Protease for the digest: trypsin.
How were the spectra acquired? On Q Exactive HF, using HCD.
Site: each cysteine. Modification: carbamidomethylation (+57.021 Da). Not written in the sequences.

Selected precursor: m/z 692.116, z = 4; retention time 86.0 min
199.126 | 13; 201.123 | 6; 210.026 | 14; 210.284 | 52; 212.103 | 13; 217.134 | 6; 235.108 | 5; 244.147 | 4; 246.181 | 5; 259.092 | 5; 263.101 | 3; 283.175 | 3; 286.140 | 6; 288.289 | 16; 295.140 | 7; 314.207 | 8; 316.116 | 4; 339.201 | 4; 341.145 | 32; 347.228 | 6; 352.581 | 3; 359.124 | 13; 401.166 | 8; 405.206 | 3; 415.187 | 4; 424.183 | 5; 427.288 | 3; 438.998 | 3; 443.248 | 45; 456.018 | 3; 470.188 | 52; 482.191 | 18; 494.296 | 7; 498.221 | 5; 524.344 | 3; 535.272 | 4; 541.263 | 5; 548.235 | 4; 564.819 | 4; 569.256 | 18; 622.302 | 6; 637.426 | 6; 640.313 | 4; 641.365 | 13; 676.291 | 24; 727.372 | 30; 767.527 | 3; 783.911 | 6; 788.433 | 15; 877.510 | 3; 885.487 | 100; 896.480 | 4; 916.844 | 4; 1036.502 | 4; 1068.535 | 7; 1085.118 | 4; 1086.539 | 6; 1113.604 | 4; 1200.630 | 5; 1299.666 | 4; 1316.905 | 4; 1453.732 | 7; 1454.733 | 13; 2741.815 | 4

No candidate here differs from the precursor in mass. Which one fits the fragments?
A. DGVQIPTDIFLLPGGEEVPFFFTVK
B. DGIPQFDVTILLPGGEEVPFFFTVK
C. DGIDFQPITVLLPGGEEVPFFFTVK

Candidate C.

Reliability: almost certain, 99%
Peak annotations: 201.123 internal TV; 212.103 internal PGG; 235.108 internal DF-CO; 246.181 y2; 259.092 internal EE; 263.101 internal DF; 286.140 b3; 314.207 internal ITV; 316.116 internal GEE; 339.201 internal QPI; 341.145 internal PGGE; 347.228 y3; 401.166 b4; 427.288 internal ITVL; 443.248 y7 2+; 470.188 internal PGGEE; 494.296 y4; 524.344 internal PITVL; 548.235 b5; 569.256 internal PGGEEV; 637.426 internal PITVLL; 640.313 internal PFFFT; 641.365 y5; 676.291 b6; 727.372 y13 2+; 783.911 y14 2+; 788.433 y6; 885.487 y7; 1068.535 b10-H2O; 1086.539 b10; 1113.604 y9; 1299.666 y11; 1453.732 y13